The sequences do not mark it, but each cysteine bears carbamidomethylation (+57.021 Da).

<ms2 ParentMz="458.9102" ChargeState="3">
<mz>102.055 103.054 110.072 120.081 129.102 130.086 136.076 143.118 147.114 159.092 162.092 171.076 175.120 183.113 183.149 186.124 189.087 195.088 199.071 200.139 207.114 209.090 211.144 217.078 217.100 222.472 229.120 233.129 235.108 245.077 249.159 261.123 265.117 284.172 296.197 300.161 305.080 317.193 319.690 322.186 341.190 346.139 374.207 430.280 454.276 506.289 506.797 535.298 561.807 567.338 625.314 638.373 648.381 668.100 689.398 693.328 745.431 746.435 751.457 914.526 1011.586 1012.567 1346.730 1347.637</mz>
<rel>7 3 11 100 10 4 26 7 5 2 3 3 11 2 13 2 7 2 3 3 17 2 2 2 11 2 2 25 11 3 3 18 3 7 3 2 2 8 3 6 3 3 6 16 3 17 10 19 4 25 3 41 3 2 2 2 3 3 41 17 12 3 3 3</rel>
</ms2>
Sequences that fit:
1) FSEPYLAHIAAR | high, 99%
Modifications: none
Molecular formula: C64H95N17O17
Theoretical neutral mass: 1373.7092 Da
Precursor mass error: -0.3 ppm
Matched intensity: 74%
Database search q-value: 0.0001
Precursor neutral mass: 1373.709 Da
Marked peaks: 175.120 -> y1 | 317.193 -> y3 | 430.280 -> y4 | 567.338 -> y5 | 284.172 -> y5++ | 638.373 -> y6 | 319.690 -> y6++ | 751.457 -> y7 | 914.526 -> y8 | 1011.586 -> y9 | 506.289 -> y9++ | 235.108 -> b2 | 300.161 -> y3-NH3 | 561.807 -> y10-H2O++ | 217.100 -> b2-H2O | 346.139 -> b3-H2O | 207.114 -> a2 | 233.129 -> PY-CO internal | 261.123 -> PY internal | 322.186 -> LAH internal | 374.207 -> PYL internal | 102.055 -> imm E | 110.072 -> imm H | 120.081 -> imm F | 136.076 -> imm Y

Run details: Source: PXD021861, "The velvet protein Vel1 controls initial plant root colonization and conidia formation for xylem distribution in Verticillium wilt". Species of origin: Verticillium dahliae JR2. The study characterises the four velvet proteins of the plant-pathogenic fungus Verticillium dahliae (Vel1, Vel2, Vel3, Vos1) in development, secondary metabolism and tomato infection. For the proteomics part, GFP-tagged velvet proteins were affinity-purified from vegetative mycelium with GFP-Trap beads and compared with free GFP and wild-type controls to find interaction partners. The sample: strain: JR2; material: mycelium; medium: potato dextrose medium; time: 72 h growth; extract: GFP-Trap affinity pull-down. Cleavage enzyme: trypsin. MS/MS acquired on Q Exactive HF. Charge deconvolution was applied to those fragments whose charge was readable.